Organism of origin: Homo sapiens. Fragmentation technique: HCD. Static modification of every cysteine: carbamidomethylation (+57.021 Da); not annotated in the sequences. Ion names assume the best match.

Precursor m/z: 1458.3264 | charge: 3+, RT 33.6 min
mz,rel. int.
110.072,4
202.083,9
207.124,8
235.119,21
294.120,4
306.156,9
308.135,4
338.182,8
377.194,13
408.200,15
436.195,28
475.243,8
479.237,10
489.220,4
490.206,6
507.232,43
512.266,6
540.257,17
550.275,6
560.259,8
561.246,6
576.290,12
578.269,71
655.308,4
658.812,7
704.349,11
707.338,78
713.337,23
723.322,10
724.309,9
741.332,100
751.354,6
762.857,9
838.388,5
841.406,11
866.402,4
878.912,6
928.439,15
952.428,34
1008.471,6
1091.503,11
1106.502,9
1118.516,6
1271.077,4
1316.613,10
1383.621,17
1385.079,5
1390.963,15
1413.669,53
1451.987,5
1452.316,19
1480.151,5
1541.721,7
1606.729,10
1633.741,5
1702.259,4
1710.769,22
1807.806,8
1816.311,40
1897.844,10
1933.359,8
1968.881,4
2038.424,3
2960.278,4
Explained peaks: y2 at 338.182 | y3 at 475.243 | y4 at 576.290 | y5 at 704.349 | y6 at 841.406 | y7 at 928.439 | y8 at 1091.503 | y10 at 1316.613 | y10^2+ at 658.812 | y11 at 1413.669 | y11^2+ at 707.338 | y12 at 1541.721 | y14^2+ at 878.912 | y17^2+ at 1008.471 | y19^2+ at 1118.516 | y22^2+ at 1271.077 | y24^2+ at 1383.621 | y29^2+ at 1633.741 | y31^2+ at 1710.769 | y33^2+ at 1816.311 | y34^2+ at 1897.844 | y35^2+ at 1933.359 | y36^2+ at 1968.881 | y38^3+ at 1390.963 | b2 at 202.083 | b4 at 436.195 | b5 at 507.232 | b6 at 578.269 | b7 at 741.332 | b8 at 838.388 | b9 at 952.428 | b11 at 1106.502 | b16 at 1606.729 | b29^2+ at 1480.151 | y12-NH3^2+ at 762.857 | y31-NH3^2+ at 1702.259 | y33-NH3^2+ at 1807.806 | b5-H2O at 489.220 | b5-NH3 at 490.206 | b6-H2O at 560.259 | b6-NH3 at 561.246 | b7-H2O at 723.322 | b7-NH3 at 724.309 | a4 at 408.200 | a5 at 479.237 | a6 at 550.275 | a7 at 713.337 | precursor-H2O^3+ at 1451.987 | precursor-NH3^3+ at 1452.316 | internal PH-CO at 207.124 | internal PH at 235.119 | internal PHA at 306.156 | internal PHAA at 377.194 | internal PHAAY at 540.257 | imm H at 110.072
Assignment: SNPHAAYPNPGPSTSQPQSSMGYSATSQQPPQYSHQTHRY selected as M+1 (fairly confident, 90%)
Calculated monoisotopic mass: 4370.9424 Da
Stretches of unproven order: S1-N2, P3-H4, P10-G11, P12-Q16, P17-Q18, S19-M21, G22-Y23, S24-T26, S27-Q28, P31-Q32, R39-Y40